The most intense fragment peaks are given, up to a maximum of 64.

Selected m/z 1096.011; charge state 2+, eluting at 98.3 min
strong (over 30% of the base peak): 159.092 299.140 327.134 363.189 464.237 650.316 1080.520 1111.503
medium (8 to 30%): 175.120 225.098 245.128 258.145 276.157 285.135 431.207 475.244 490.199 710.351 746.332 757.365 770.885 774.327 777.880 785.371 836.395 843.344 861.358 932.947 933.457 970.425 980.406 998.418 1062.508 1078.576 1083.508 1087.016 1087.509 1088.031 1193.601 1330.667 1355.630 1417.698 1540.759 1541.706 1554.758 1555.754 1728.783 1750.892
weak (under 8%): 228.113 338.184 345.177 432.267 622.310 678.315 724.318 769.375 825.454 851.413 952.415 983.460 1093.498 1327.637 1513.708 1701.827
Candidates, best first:
* YYYFHSHLPFWWTSEK (0.99)
Modifications: none
Molecular formula: C111H135N23O25
Matched intensity: 86%
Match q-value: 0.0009
Neutral mass: 2190.007 Da
Specificity: one end was not made by the enzyme
What each peak is: 276.157 [y2], 363.189 [y3], 464.237 [y4], 650.316 [y5], 836.395 [y6], 983.460 [y7], 1080.520 [y8], 1193.601 [y9], 1330.667 [y10], 1417.698 [y11], 1554.758 [y12], 777.880 [y12^2], 1701.827 [y13], 851.413 [y13^2], 932.947 [y14^2], 327.134 [b2], 490.199 [b3], 774.327 [b5], 861.358 [b6], 998.418 [b7], 1111.503 [b8], 1355.630 [b10], 678.315 [b10^2], 1541.706 [b11], 258.145 [y2-18], 345.177 [y3-18], 1062.508 [y8-18], 769.375 [y12-17^2], 843.344 [b6-18], 980.406 [b7-18], 1093.498 [b8-18], 299.140 [a2], 746.332 [a5], 970.425 [a7], 1083.508 [a8], 1327.637 [a10], 1513.708 [a11], 1087.016 [precursor-18^2], 1087.509 [precursor-17^2], 225.098 [int HS], 245.128 [int PF], 285.135 [int FH], 338.184 [int SHL], 431.207 [int PFW], 475.244 [int HSHL], 159.092 [imm. W], 933.457 [y14^2 M+1], 1555.754 [y12 M+1]

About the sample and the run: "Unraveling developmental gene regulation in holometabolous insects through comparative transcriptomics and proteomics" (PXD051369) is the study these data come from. The sample originates from Bombyx mori. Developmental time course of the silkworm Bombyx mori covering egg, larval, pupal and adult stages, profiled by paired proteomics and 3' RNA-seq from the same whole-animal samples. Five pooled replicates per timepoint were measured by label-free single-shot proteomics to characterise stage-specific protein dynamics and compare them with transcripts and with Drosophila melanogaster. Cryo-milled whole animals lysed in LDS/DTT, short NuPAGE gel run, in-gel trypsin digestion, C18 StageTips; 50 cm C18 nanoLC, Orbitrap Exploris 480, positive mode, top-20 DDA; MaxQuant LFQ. Sample conditions: material: whole animal; time: pupa, day 3 post-pupation; stage: pupa. enzyme=trypsin. Acquired on Orbitrap Exploris 480 with HCD.